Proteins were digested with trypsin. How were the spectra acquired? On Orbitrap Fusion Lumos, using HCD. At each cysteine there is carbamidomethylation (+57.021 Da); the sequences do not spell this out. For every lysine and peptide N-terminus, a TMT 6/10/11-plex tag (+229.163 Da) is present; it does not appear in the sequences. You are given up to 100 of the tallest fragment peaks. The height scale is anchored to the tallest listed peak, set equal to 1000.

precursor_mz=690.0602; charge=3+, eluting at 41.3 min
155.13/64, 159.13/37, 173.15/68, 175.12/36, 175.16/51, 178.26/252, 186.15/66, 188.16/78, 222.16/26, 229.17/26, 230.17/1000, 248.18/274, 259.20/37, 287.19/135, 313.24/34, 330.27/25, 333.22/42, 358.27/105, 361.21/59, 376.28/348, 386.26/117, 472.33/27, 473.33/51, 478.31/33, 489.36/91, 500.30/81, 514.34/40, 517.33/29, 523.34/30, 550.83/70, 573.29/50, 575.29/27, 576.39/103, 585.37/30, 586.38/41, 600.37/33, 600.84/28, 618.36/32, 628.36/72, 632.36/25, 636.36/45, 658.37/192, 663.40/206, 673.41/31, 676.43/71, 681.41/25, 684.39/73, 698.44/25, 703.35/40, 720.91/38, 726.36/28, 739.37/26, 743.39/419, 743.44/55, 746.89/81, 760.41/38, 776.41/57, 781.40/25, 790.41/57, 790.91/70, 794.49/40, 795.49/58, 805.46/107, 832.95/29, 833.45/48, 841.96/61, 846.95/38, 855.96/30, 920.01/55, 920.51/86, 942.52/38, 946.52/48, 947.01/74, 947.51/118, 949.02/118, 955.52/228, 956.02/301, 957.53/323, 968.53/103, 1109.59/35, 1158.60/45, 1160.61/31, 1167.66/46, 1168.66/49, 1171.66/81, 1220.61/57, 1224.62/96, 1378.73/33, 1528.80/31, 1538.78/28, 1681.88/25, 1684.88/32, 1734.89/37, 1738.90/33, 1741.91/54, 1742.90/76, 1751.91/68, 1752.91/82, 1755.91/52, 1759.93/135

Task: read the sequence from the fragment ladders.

Precursor neutral mass is 2067.159 Da (m/z 690.0602, charge state 3+).

y ladder, read from the C-terminal end, beginning with water plus a proton (19.018):
y1 376.28: +357.26 = K(+229.16)
y2 489.36: +113.08 = L/I
y3 576.39: +87.03 = S
y5 805.46: +229.07 = a gap that could be D + N
y6 968.53: +163.07 = Y
From the end of the y ladder to the whole peptide (MH+): 1099.64 = a gap of unknown composition

Take a proton (1.007) as the start and read the b series from the N-terminus:
b1 287.19: +286.18 = G with the terminal +229.16
b2 386.26: +99.07 = V
b3 500.30: +114.04 = N
b4 628.36: +128.06 = Q
b5 743.39: +115.03 = D
b ion 1378.73: +635.34 = a gap of unknown composition

b 743.39 plus y 968.53 differs from the neutral mass plus two protons by 357.25 = K(+229.16)
b 1378.73 plus y 805.46 differs from the neutral mass plus two protons by 115.02 = D
b 1378.73 plus y 576.39 differs from the neutral mass plus two protons by 114.05 = N

Sequence matched: GVNQDKYDNSLK (theoretical mass 2067.157 Da). The steps do not tell L from I, so the letters chosen there are not shown by the ladders.

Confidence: 0.99
Marked peaks: cleaved tag at 230.17, a(1) at 259.20, b(1) at 287.19, a(2) at 358.27, y(1) at 376.28, b(2) at 386.26, y(2) at 489.36, b(3) at 500.30, b(6)^2+ at 550.83, y(3) at 576.39, a(4) at 600.37, b(4) at 628.36, b(7)^2+ at 632.36, internal DKY at 636.36, y(7)^2+ at 663.40, y(4)-NH3 at 673.41, parent-NH3^3+ at 684.39, y(8)^2+ at 720.91, b(5)-NH3 at 726.36, b(5) at 743.39, b(9)^2+ at 746.89, b(10)-H2O^2+ at 781.40, b(10)^2+ at 790.41, b(10)^2+ iso1 at 790.91, y(5) at 805.46, y(10)-H2O^2+ at 832.95, y(10)-NH3^2+ at 833.45, y(10)^2+ at 841.96, b(11)^2+ at 846.95, y(6) at 968.53, b(8) at 1378.73